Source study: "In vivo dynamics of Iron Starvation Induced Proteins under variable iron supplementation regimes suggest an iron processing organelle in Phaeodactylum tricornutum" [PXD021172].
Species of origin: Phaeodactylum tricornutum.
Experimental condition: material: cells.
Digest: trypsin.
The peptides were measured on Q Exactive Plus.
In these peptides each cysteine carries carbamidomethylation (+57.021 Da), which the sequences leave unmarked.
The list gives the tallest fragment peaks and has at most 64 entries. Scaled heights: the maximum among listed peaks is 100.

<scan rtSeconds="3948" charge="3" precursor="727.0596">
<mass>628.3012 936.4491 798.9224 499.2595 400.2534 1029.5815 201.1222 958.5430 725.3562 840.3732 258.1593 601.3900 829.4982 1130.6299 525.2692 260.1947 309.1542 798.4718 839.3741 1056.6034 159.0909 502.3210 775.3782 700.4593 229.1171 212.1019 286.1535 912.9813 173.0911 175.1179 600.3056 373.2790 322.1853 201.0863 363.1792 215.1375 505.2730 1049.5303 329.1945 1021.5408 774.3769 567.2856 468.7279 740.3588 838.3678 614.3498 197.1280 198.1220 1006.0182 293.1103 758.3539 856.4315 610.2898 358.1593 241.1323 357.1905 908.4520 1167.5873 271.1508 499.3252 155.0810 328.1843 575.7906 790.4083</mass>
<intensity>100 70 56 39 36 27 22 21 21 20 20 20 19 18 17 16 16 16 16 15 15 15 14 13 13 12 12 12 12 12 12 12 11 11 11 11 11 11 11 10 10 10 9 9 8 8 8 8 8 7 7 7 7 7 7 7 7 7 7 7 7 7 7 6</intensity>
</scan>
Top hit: NRLDEPPNLTAEEVVEILK [confident, 99%]
Modifications: none
Cleavages seen: 14 of 18
Source protein: Uncharacterized protein (PTTT1_LOCUS34366, A0A8J9X942)
Organism: Phaeodactylum tricornutum
Order taken from the database: N1-R2, L3-D4, P7-N8, L18-K19
Labelled peaks: b5 = 628.3012 | b8 = 936.4491 | b4 = 499.2595 | y9 = 1029.5815 | LD-28 internal = 201.1222 | y8 = 958.5430 | b6 = 725.3562 | y5 = 601.3900 | y7 = 829.4982 | y10 = 1130.6299 | b9^2 = 525.2692 | y2 = 260.1947 | PPN internal = 309.1542 | y4 = 502.3210 | y6 = 700.4593 | LD internal = 229.1171 | PN internal = 212.1019 | TA internal = 173.0911 | a5 = 600.3056 | y3 = 373.2790 | AE internal = 201.0863 | b6^2 = 363.1792 | LT internal = 215.1375 | b9 = 1049.5303 | a9 = 1021.5408 | b10-17^2 = 567.2856 | b8^2 = 468.7279 | b13^2 = 740.3588 | LT-18 internal = 197.1280 | b5-18 = 610.2898 | LDE internal = 358.1593 | b4-18^2 = 241.1323 | a8 = 908.4520 | b2 = 271.1508 | TA-18 internal = 155.0810 | EVV internal = 328.1843 | b10^2 = 575.7906